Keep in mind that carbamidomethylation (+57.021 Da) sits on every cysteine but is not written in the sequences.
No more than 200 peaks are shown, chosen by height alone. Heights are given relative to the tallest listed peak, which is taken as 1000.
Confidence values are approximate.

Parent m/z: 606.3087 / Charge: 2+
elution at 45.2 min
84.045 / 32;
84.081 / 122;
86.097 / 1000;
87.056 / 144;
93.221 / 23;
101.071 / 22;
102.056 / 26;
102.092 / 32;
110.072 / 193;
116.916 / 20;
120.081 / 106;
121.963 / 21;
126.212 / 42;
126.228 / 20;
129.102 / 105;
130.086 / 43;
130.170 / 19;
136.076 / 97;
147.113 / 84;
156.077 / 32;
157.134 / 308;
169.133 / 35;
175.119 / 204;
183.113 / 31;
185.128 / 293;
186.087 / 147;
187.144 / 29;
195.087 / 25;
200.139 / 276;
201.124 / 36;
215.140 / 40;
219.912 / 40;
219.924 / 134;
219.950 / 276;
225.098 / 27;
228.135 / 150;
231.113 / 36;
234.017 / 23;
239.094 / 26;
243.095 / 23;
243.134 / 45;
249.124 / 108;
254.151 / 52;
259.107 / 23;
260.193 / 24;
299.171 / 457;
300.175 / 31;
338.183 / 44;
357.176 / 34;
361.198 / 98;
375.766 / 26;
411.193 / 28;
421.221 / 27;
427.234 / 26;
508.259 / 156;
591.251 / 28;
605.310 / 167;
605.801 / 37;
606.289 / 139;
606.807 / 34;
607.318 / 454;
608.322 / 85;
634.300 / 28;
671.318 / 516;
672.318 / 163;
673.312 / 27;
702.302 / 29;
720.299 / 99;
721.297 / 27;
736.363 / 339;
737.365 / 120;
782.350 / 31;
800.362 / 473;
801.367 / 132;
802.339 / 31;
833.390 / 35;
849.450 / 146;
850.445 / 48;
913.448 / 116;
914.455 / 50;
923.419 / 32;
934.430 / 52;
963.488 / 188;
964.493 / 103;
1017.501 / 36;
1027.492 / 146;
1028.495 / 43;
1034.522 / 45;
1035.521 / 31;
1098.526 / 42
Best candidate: IANLEYSM(ox)VR
Chance of being right: 0.99
Next best: none
Calculated mass: 1210.6016 Da | Matched intensity: 70% | Cleavages seen: 8 of 9 | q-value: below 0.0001 | Residues whose order the peaks leave open: M8-V9
Peak identities:
- immonium E-H2O, 84.05
- immonium L/I, 86.10
- immonium N, 87.06
- immonium E, 102.06
- immonium Y, 136.08
- a2, 157.13
- y1, 175.12
- b2, 185.13
- int AN, 186.09
- int NL-CO, 200.14
- int LE-CO, 215.14
- int NL, 228.14
- int LE, 243.13
- b3, 299.17
- b3+i, 300.18
- int NLE, 357.18
- y3, 421.22
- y4, 508.26
- y5-CH4SO, 607.32
- y5-CH4SO+i, 608.32
- y5, 671.32
- y5+i, 672.32
- y6-CH4SO, 736.36
- y6-CH4SO+i, 737.37
- y6-H2O, 782.35
- y6, 800.36
- y6+i, 801.37
- y7-CH4SO, 849.45
- y7, 913.45
- y7+i, 914.46
- y8-CH4SO, 963.49
- y8-CH4SO+i, 964.49
- y8, 1027.49
- y8+i, 1028.50
- y9-CH4SO, 1034.52
- y9-CH4SO+i, 1035.52
- y9, 1098.53

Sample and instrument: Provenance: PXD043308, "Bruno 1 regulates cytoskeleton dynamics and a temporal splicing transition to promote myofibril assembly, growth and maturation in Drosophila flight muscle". Species of origin: Drosophila melanogaster. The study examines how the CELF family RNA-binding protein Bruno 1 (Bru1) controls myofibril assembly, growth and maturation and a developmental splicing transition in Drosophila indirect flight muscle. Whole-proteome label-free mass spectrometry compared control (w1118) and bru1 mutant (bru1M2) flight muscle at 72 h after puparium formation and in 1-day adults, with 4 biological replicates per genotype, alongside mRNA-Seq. Conditions of this sample: material: flight muscle. The protein sample was treated with trypsin for digestion. The instrument in this experiment was Q Exactive HF; ions were fragmented by HCD.